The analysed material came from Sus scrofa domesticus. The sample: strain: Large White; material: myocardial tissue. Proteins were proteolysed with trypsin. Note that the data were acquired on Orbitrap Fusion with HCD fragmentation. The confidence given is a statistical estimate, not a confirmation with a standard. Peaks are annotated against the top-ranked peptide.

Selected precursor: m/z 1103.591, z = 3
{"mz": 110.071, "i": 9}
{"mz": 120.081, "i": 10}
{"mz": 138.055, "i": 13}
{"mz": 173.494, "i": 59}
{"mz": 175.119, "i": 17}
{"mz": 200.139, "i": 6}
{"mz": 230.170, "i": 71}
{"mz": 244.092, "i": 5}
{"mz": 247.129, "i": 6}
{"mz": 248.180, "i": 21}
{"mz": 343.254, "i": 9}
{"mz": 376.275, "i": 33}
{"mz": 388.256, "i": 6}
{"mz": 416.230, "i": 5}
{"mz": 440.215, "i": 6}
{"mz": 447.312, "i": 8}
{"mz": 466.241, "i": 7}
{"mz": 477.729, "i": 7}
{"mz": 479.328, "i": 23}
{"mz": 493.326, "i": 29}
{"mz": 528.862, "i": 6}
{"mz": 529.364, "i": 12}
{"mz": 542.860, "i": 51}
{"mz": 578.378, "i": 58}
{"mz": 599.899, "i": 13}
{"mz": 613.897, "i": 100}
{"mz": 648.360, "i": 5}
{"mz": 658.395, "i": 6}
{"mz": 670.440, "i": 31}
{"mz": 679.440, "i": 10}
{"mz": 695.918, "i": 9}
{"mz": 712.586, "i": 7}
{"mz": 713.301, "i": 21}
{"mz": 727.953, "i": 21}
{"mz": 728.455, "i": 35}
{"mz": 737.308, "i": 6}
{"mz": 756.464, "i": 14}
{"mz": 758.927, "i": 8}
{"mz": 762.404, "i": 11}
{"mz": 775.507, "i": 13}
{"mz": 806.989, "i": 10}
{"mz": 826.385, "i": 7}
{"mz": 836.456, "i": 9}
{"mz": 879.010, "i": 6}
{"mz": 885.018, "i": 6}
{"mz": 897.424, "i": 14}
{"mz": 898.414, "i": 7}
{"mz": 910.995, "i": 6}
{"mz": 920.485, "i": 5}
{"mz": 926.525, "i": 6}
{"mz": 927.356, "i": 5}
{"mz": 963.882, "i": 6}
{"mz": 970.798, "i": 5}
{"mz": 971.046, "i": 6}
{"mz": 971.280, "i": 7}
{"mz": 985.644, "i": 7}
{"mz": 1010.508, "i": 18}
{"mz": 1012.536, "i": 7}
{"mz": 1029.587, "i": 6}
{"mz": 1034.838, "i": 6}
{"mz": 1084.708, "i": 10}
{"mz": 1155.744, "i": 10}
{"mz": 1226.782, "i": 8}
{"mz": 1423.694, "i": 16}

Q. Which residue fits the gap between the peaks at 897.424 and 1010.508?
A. Gap of 113.084 observed, consistent with residue mass 113.084 for leucine or isoleucine (L/I).

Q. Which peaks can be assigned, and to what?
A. y1 = 175.119; whole tag = 230.170; b3++ = 388.256; y7-H2O++ = 440.215; y3 = 466.241; b5++ = 493.326; b6++ = 542.860; b7++ = 578.378; b8++ = 613.897; b9++ = 670.440; y5 = 713.301; b10++ = 727.953; b10++ 13C = 728.455; b11++ = 756.464; b3 = 775.507; b12++ = 806.989; y6 = 826.385; y7 = 897.424; b5 = 985.644; y8 = 1010.508; b6 = 1084.708; b7 = 1155.744; b8 = 1226.782; y13 = 1423.694

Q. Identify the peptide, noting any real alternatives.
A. [TMT6plex]-STK[TMT6plex]PIVAAIN[Deamidated]GTC[Carbamidomethyl]LGGGLELAISC[Carbamidomethyl]QYR
How sure: 0.99

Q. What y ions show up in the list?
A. y1, y3, y5, y6, y7, y8 and y13.

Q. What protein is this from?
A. Trifunctional enzyme subunit alpha, mitochondrial (HADHA, Q29554), residues 133 to 159 (shared; other genes: 17).